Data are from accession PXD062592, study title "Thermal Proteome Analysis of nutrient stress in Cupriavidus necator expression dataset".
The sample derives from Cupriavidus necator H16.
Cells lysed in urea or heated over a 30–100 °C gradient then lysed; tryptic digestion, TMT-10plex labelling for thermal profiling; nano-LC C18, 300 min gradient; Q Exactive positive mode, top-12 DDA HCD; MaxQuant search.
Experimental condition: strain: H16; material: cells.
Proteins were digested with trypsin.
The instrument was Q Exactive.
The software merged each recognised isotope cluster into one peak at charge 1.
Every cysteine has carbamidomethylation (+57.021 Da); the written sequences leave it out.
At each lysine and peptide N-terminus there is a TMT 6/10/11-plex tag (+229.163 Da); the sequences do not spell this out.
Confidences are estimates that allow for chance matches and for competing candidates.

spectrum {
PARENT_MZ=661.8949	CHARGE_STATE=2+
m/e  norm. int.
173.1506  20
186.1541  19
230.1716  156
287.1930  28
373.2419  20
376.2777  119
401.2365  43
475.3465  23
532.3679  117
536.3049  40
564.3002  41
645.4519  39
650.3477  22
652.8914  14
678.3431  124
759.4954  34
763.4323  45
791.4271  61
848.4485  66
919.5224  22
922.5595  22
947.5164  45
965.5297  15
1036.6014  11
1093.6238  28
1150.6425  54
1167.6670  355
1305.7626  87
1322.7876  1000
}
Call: GNYNIGVK (firm, 99%)
Modified residues: only the fixed ones; Chemical formula: C54[13C]8H101N13[15N]2O16; Error: -0.6 ppm; Share of listed intensity explained: 78%; Cleavages seen: 7 of 7; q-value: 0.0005; Neutral mass: 1321.775 Da; Order taken from the database: none
Matched peaks: 1322.79 -> prec; 230.17 -> tag ion; 678.34 -> b4; 376.28 -> y1; 532.37 -> y3; 848.45 -> b6; 791.43 -> b5; 947.52 -> b7; 763.43 -> a5; 401.24 -> b2; 564.30 -> b3; 536.30 -> a3; 645.45 -> y4; 759.50 -> y5; 287.19 -> b1; 475.35 -> y2; 650.35 -> a4; 919.52 -> a7; 922.56 -> y6; 373.24 -> a2; 652.89 -> prec-H2O++; 1036.60 -> y7